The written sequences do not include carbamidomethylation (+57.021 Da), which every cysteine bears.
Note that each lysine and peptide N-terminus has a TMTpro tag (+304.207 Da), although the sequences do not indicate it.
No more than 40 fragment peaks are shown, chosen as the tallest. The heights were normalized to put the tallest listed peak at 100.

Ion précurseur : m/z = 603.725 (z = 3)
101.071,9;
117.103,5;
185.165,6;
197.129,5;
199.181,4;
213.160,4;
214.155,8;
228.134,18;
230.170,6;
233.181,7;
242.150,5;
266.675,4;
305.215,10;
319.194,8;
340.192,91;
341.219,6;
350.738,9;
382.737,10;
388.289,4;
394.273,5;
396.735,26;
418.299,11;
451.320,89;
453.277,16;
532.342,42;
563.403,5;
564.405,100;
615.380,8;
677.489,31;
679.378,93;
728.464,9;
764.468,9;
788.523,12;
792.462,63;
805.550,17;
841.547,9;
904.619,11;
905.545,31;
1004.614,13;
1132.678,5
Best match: LNM(+15.99)ILVQILK
Assignment confidence: near certain
Theoretical neutral mass: 1808.1455 Da | Explained intensity: 75% | Source protein: Exportin-1 (XPO1, O14980) | Species: Homo sapiens | Neutral mass: 1808.153 Da
Assignments:
mz,ion
101.071,imm Q
185.165,internal LV-CO
213.160,internal LV
214.155,internal QI-CO
228.134,internal VQ
242.150,internal QI
305.215,tag ion
341.219,internal LVQ
418.299,b1+
451.320,y1+
532.342,b2+
564.405,y2+
615.380,b3-CH4SO+
677.489,y3+
679.378,b3+
728.464,b4-CH4SO+
764.468,a4+
788.523,y4-NH3+
792.462,b4+
805.550,y4+
841.547,b5-CH4SO+
904.619,y5+
905.545,b5+
1004.614,b6+
1132.678,b7+

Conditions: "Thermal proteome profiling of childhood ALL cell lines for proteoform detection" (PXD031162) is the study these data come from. Origin (species): Homo sapiens. Sample conditions: material: cells; health: childhood B cell precursor acute lymphoblastic leukemia; extract: soluble protein after heat treatment; fraction: 56. Protease: trypsin. MS instrument: Q Exactive HF | fragmentation: HCD.